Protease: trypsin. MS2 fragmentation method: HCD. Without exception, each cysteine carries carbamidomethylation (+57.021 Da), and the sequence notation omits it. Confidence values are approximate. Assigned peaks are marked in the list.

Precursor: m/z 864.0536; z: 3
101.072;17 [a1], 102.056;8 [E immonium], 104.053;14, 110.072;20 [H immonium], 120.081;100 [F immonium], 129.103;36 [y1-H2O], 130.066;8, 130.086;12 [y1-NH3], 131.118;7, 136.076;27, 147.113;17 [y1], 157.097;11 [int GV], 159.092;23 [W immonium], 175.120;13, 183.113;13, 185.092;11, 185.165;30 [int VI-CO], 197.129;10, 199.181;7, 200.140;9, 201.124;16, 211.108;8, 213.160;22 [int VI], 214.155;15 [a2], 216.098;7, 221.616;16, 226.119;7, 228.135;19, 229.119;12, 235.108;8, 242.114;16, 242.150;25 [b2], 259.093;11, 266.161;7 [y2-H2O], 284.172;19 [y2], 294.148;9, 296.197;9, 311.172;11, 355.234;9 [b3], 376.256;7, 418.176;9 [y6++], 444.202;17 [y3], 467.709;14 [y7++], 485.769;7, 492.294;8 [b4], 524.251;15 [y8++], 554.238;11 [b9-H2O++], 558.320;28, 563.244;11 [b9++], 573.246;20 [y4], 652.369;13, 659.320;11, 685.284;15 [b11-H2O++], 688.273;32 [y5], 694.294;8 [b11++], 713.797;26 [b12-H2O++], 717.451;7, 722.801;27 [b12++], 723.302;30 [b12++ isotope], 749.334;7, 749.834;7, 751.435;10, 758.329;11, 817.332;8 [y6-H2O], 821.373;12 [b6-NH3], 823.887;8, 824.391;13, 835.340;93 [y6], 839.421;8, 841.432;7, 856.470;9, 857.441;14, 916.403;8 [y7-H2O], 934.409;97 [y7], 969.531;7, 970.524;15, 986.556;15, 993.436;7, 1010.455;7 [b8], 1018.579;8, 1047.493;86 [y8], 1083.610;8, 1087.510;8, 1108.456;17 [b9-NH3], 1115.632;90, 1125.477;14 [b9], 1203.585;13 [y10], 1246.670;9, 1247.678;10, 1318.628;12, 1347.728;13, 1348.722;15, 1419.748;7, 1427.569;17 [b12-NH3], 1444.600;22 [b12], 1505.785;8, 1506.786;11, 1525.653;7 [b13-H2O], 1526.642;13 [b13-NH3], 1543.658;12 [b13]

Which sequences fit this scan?
QLLHWCGDDFDGVIVFDECHK, 99%

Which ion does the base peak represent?
Peak m/z 120.081 -> F immonium: the immonium ion of phenylalanine.

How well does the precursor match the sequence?
The calculated m/z comes out at 864.0545, for an error of -1.0 ppm.

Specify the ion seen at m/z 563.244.
m/z 563.244 is b9++: the first 9 residues (QLLHWCGDD), charge 2+.